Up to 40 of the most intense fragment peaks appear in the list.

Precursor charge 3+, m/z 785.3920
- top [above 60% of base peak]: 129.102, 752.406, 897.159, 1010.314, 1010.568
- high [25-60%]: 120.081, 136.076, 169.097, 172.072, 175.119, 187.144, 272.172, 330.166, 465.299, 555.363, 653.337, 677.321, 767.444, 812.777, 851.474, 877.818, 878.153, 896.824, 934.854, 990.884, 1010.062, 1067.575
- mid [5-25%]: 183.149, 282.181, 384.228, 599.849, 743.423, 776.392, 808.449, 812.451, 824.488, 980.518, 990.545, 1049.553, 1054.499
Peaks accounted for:
120.081 Imm-F
175.119 y1
677.321 y6
776.392 y7
1054.499 y9
Rank 1: ALKDAALASAGCDIFMVQASESR
Certainty: 60%
Alternatives: none of these, 40%

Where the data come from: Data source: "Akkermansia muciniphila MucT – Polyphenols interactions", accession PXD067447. Derived from Akkermansia muciniphila ATCC BAA-835. Sample conditions: strain: MucT (ATCC BAA-835); material: cells; medium: basal medium; treatment: vehicle control; time: 21 h. The peptides result from digestion with trypsin. Instrument and fragmentation method: Orbitrap Exploris 480, HCD.